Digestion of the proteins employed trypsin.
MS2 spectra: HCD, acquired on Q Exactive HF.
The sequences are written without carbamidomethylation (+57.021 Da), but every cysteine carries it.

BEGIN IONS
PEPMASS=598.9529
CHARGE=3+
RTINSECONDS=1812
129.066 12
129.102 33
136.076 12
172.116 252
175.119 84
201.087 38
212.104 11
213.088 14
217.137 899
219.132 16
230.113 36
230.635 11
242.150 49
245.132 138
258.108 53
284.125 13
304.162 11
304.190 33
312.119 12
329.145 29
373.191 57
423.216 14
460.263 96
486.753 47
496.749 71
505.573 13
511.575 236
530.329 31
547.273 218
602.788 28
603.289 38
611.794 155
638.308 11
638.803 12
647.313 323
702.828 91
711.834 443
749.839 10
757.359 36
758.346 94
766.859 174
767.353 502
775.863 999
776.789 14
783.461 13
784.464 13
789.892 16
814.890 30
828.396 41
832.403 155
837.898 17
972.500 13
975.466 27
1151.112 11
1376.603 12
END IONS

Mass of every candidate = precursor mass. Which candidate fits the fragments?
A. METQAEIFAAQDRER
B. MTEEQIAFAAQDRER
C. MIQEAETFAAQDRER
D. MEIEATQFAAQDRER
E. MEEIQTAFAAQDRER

C

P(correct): 99%
Interpreted peaks:
175.119  y1
201.087  int EA
217.137  a2
230.113  int QE-CO
230.635  y3^2
242.150  int IQ
245.132  b2
258.108  int QE
304.162  y2
329.145  int QEA
373.191  b3
423.216  y7^2
460.263  y3
496.749  y8^2
547.273  y9^2
602.788  y10-H2O^2
603.289  y10-H2O^2 M+1
611.794  y10^2
638.308  y11-H2O^2
638.803  y11-NH3^2
647.313  y11^2
702.828  y12-H2O^2
711.834  y12^2
757.359  y6-NH3
766.859  y13-H2O^2
767.353  y13-NH3^2
775.863  y13^2
828.396  y7-NH3
832.403  y14^2
975.466  y8-NH3